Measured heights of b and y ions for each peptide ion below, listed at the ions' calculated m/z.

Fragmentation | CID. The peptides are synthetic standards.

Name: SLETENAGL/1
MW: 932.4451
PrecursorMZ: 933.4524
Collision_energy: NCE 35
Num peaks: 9
374.20 4 y4
431.21 2 b4
503.25 5 y5
560.26 9 b5
604.29 13 y6
674.30 17 b6
733.34 10 y7
745.34 100 b7
802.36 18 b8

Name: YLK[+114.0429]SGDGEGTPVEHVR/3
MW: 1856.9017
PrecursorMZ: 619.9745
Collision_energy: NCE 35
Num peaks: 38
260.15 1 b3^2
274.19 3 y2
277.15 11 b2
320.18 2 y5^2
368.71 70 y6^2
389.69 2 b6^2
411.25 13 y3
418.20 2 b7^2
419.23 5 y7^2
447.74 7 y8^2
482.72 6 b8^2
511.23 5 b9^2
512.26 4 y9^2
519.29 44 b3
540.29 36 y4
561.76 23 b10^2
598.29 21 y11^2
606.32 9 b4
610.28 46 b11^2
626.80 3 y12^2
639.36 9 y5
659.82 3 b12^2
663.35 3 b5
670.32 66 y13^2
724.34 2 b13^2
736.41 100 y6
778.37 11 b6
791.38 87 y14^2
792.87 7 b14^2
835.39 4 b7
837.46 6 y7
842.40 6 b15^2
847.93 9 y15^2
894.48 7 y8
964.44 10 b8
1021.46 6 b9
1080.54 2 y10
1122.51 16 b10

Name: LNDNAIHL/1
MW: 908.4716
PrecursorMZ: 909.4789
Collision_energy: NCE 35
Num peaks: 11
269.16 18 y2
343.16 2 b3
382.24 10 y3
453.28 4 y4
457.20 1 b4
528.24 31 b5
567.32 23 y5
641.33 30 b6
682.35 13 y6
778.38 100 b7
796.39 13 y7

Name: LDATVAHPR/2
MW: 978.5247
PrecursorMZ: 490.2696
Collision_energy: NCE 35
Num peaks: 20
175.12 14 y1
229.12 22 b2
272.17 62 y2
290.17 11 y5^2
300.16 11 b3
340.70 16 y6^2
354.69 5 b7^2
376.21 97 y7^2
401.20 14 b4
409.23 68 y3
433.73 35 y8^2
480.27 100 y4
500.27 8 b5
571.31 11 b6
579.34 70 y5
680.38 49 y6
708.37 43 b7
751.42 41 y7
805.42 5 b8
866.45 8 y8

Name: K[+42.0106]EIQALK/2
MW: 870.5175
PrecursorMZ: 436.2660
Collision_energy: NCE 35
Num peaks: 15
147.11 16 y1
260.20 14 y2
271.15 1 b4^2
300.16 33 b2
306.67 1 b5^2
331.23 23 y3
351.21 3 y6^2
363.21 4 b6^2
413.24 24 b3
459.29 22 y4
541.30 8 b4
572.38 100 y5
612.34 15 b5
701.42 16 y6
725.42 21 b6

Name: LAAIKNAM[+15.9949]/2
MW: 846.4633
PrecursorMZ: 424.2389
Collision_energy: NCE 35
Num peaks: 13
166.05 3 y1
185.13 43 b2
256.17 16 b3
332.18 14 y6^2
341.72 12 b7^2
351.13 1 y3
367.70 3 y7^2
369.25 12 b4
479.23 35 y4
592.31 24 y5
663.35 100 y6
682.42 5 b7
734.39 9 y7